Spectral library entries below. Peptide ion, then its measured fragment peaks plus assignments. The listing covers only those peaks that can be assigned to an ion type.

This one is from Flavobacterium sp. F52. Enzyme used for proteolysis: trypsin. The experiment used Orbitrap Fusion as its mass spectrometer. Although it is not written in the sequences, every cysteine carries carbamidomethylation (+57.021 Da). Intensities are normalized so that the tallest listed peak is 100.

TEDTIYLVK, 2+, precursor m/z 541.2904
231.100 5 b2
328.114 3 b3-18
346.124 7 b3
359.264 9 y3
447.172 3 b4
459.206 4 internal-EDTI
491.283 6 internal-TIYL
493.228 9 internal-DTIY
522.328 21 y4
532.777 6 precursor-17^2
635.412 9 y5
723.312 4 b6
736.459 30 y6
833.479 11 y7-18
851.484 100 y7
962.528 3 y8-18
980.524 11 y8
Assignment confidence: 0.99

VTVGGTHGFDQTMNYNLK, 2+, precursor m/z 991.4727
374.243 43 y3
497.271 51 b6-18
537.302 31 y4
634.317 39 y5-17
651.331 26 y5
709.362 34 b8
782.378 26 y6
841.879 26 y15^2
842.378 35 y15^2 isotope
842.879 46 y15^2 2nd isotope
856.439 24 b9
883.428 44 y7
891.410 17 y16^2
891.914 25 y16^2 isotope
918.415 19 b17^2
933.429 14 y17-17^2
971.451 31 b10
982.466 44 precursor-18^2
982.963 100 precursor-17^2
1126.506 14 y9
Assignment confidence: 0.99

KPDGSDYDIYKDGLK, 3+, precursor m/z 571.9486
226.159 4 b2
317.219 17 y3
353.691 3 y6-17^2
362.204 10 y6^2
375.115 5 internal-DGSD
418.745 9 y7^2
430.678 5 b8-18^2
432.243 13 y4
439.677 13 b8^2
472.167 7 internal-PDGSD
476.263 4 y8^2
485.234 5 b5
529.246 9 y14^3
557.793 10 y9^2
558.290 13 y9^2 isotope
560.340 37 y5
565.947 16 precursor-18^3
566.272 56 precursor-17^3
600.258 53 b6
658.819 4 y11^2
678.324 4 y12-18^2
687.329 12 y12^2
687.832 12 y12^2 isotope
690.311 6 b12-18^2
690.804 6 b12-17^2
699.312 11 b12^2
699.815 15 b12^2 isotope
705.393 6 y6-18
718.821 3 b13-18^2
723.401 84 y6
727.829 3 b13^2
736.342 3 y13-17^2
744.843 27 y13^2
763.325 27 b7
784.368 12 b14^2
784.871 15 b14^2 isotope
793.369 100 y14^2
836.487 14 y7
861.320 3 b8-17
878.348 63 b8
951.512 12 y8
991.439 15 b9
Assignment confidence: 0.99

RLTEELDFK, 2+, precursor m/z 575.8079
276.171 4 y2-18
294.182 29 y2
371.244 1 b3
409.209 6 y3
500.280 4 b4
522.290 3 y4
566.803 7 precursor-18^2
567.295 13 precursor-17^2
601.327 4 a5
612.305 2 b5-17
629.322 28 b5
651.331 1 y5
714.411 7 a6
724.395 1 b6-18
742.405 15 b6
840.407 10 b7-17
857.433 100 b7
976.502 3 y8-18
1004.503 9 b8
Assignment confidence: 0.99

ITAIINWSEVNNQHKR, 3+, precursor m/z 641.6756
268.164 12 b3-18
286.175 14 b3
381.253 6 b4-18
399.259 5 b4
512.344 6 b5
512.774 9 y8^2
546.620 6 y13^3
556.278 4 y9^2
635.999 6 precursor-17^3
649.327 27 y10^2
682.369 10 y5
697.834 10 y11-17^2
706.340 46 y11^2
706.843 46 y11^2 isotope
762.883 51 y12^2
763.383 63 y12^2 isotope
796.415 9 y6
819.427 33 y13^2
819.927 41 y13^2 isotope
846.439 6 y14-17^2
854.945 60 y14^2
855.442 100 y14^2 isotope
896.473 6 y15-18^2
899.491 9 b8
905.471 37 y15^2
1024.518 4 y8
1111.555 16 y9
Assignment confidence: 0.99

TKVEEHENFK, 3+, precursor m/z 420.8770
229.120 5 internal-VE
230.152 4 b2
294.181 5 y2
329.216 3 b3
337.667 8 y5^2
378.140 4 internal-EEH-18
381.150 10 internal-HEN
387.198 6 y9^3
391.198 4 y3-17
393.185 7 y6-18^2
396.149 8 internal-EEH
402.186 11 y6^2
408.223 19 y3
414.876 14 precursor-18^3
415.204 10 precursor-17^3
427.203 4 b7^2
457.704 25 y7-18^2
466.706 22 y7^2
475.217 3 b8-18^2
475.710 4 b8-17^2
484.223 6 b8^2
495.215 7 internal-VEEH
507.232 4 y8-18^2
507.736 6 y8-17^2
516.241 100 y8^2
519.258 10 y4-18
520.242 3 y4-17
525.195 5 internal-EEHE
537.263 36 y4
557.758 3 b9^2
569.291 3 b5-18
571.282 4 y9-18^2
571.776 14 y9-17^2
580.289 25 y9^2
674.324 37 y5
724.362 5 b6
785.360 7 y6-18
803.366 33 y6
914.404 6 y7-18
915.394 5 y7-17
932.410 33 y7
967.448 3 b8
1013.452 3 y8-18
1031.469 6 y8
Assignment confidence: 0.99